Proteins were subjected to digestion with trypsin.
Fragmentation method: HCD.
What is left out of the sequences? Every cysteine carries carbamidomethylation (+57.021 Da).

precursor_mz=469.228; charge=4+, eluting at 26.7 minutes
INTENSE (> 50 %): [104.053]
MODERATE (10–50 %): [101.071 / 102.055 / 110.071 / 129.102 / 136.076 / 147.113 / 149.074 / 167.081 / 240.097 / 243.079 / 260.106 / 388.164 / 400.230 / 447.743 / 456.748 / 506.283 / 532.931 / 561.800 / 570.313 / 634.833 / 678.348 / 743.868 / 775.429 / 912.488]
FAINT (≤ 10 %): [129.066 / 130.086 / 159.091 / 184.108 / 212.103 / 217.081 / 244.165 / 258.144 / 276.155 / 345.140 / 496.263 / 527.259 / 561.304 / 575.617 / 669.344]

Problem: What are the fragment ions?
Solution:
- imm(Q), 101.071
- imm(E), 102.055
- imm(M), 104.053
- imm(H), 110.071
- y1-H2O, 129.102
- y1-NH3, 130.086
- y1, 147.113
- internal SE, 217.081
- b2-NH3, 243.079
- y2-H2O, 258.144
- b2, 260.106
- y2, 276.155
- internal SEQ, 345.140
- b3, 388.164
- y7-H2O^2, 447.743
- y7^2, 456.748
- y8^2, 506.283
- y9-NH3^2, 561.800
- y9^2, 570.313
- y10^2, 634.833
- y11-H2O^2, 669.344
- y11^2, 678.348
- y12^2, 743.868
- y6, 775.429
- y7, 912.488

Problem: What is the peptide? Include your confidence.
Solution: MQQMSEQVHTLREEK - 99%

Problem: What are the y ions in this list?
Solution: y1, y2, y6, y7, y8, y9, y10, y11 and y12.

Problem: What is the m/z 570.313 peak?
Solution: Peak at m/z 570.313, assigned y9^2: the last 9 residues (QVHTLREEK), charge 2+.

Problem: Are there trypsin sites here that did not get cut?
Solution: Cleavage was missed after R12, for a total of 1.

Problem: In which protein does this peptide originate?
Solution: Golgin subfamily A member 2 (GOLGA2, Q08379), residues 411 to 425.